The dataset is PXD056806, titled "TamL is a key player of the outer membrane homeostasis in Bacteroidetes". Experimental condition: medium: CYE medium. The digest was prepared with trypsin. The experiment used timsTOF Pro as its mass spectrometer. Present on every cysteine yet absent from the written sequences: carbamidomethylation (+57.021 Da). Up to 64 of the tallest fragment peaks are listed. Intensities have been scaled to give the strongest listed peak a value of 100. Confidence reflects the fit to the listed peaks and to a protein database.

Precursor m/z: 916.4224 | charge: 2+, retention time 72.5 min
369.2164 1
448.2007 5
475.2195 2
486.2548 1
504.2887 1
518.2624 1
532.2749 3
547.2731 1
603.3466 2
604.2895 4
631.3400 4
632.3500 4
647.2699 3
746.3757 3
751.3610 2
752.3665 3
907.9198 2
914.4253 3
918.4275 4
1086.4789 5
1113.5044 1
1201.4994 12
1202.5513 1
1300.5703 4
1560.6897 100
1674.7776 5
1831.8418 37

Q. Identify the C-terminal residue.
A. Lysine, symbol K.

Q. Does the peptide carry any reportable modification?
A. No, there is none to report.

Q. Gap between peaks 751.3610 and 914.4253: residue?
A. Between the peaks lies a gap of 163.0643, matching tyrosine (Y), for which the residue mass is 163.0633.

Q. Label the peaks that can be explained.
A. 448.2007 -> y4; 547.2731 -> y5; 604.2895 -> y6; 751.3610 -> y7; 914.4253 -> y8; 1086.4789 -> y10; 1201.4994 -> y11; 1300.5703 -> y12; 1560.6897 -> y14; 369.2164 -> b4; 532.2749 -> b5; 631.3400 -> b6; 746.3757 -> b7; 918.4275 -> b9; 603.3466 -> a6; 907.9198 -> p-NH3^2; 1831.8418 -> p; 475.2195 -> internal-PYVD; 647.2699 -> internal-PYVDGD

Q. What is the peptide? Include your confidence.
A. TGLPYVDGDYFGVDEGK
Estimated probability: 99%

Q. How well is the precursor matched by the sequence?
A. The theoretical m/z is 916.4229, which gives an error of -0.5 ppm.

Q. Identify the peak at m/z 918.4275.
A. The peak at m/z 918.4275 is assigned to b9, which represents the first 9 residues (TGLPYVDGD), charge 1+.

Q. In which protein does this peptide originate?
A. DUF3078 domain-containing protein (SAMN05444388_101769, A0A1M5HAW1), residues 211 to 227 (shared; other genes: 1).

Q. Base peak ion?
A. The peak at m/z 1560.6897 is y14: the last 14 residues (PYVDGDYFGVDEGK), charge 1+.